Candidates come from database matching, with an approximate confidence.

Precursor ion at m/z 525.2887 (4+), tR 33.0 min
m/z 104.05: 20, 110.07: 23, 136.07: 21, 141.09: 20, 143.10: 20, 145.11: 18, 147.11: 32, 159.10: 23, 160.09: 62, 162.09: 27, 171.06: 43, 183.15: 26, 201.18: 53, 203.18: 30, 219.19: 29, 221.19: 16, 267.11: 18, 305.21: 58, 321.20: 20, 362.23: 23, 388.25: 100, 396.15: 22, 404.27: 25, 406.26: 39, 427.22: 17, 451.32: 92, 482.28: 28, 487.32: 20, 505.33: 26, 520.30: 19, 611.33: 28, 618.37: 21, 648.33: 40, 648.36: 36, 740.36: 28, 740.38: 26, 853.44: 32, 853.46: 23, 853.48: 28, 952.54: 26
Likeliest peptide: [iTRAQ8plex]-TVPLTDNTVIEEHLGR
Match confidence: 90%
Modified residues: an iTRAQ 8-plex tag on the N-terminus | Chemical formula: C84[13C]7H152N25[15N]O30 | Monoisotopic mass: 2097.1373 Da | Error: -5.5 ppm | Neutral mass: 2097.126 Da | Order not shown by the fragments: P3-T8, H13-R16
Annotated peaks: b1 = 406.26, y5 = 611.33, y6 = 740.36, y4 = 482.28, y8 = 952.54, b2 = 505.33, y13-NH3(2+) = 740.38, immonium H = 110.07, y7 = 853.46, b2-H2O = 487.32, y7(2+) = 427.22

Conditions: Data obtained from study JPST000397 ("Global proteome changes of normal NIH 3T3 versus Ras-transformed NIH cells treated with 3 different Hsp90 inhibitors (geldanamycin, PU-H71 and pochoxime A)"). The sample was taken from Mus musculus. Experimental condition: material: cultured fibroblast cells; time: 24 h treatment; medium: DMEM with 10% fetal bovine serum; mixed in run: normal NIH-3T3 and Ras-transformed NIH-3T3 cells treated with vehicle (DMSO), geldanamycin, PU-H71 or pochoxime A. Proteolytic enzyme: trypsin. For these measurements the instrument was TripleTOF 5600.